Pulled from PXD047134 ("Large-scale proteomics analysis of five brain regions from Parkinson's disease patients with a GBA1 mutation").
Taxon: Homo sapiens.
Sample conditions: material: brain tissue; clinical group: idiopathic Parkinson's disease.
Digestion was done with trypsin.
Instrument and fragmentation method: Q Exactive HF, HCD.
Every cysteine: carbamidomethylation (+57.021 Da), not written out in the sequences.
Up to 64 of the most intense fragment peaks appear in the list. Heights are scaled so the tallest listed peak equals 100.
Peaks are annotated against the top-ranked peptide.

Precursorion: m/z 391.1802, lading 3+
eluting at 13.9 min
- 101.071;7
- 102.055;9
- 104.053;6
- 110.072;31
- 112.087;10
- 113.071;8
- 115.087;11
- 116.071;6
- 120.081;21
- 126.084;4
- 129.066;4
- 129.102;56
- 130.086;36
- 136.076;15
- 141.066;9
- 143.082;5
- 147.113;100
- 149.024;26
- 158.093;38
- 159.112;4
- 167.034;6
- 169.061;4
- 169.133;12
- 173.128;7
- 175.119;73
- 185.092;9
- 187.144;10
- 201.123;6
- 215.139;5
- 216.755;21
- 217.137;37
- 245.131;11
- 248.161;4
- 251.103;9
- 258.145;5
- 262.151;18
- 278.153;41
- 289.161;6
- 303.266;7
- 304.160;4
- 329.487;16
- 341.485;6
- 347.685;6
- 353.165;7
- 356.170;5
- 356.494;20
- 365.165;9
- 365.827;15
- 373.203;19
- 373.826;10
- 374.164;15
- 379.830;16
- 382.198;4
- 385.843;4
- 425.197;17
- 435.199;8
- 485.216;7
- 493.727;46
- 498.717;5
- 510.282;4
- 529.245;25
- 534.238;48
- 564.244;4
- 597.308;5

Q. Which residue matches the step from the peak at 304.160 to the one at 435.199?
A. Delta = 131.039; match: methionine (M) (residue mass 131.040).

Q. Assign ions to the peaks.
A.
- 175.119: y1 +R
- 304.160: y2 +E
- 435.199: y3 +M
- 564.244: y4 +E
- 425.197: y6++ +RE
- 493.727: y7++ +H
- 329.487: y7+++
- 529.245: y8++ +A
- 353.165: y8+++
- 485.216: y7-NH3++
- 169.061: b2-NH3
- 158.093: a2
- 102.055: imm(E)
- 104.053: imm(M)
- 110.072: imm(H)
- 112.087: imm(R-NH3)

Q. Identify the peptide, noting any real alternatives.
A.
- NAHREEMER: 99%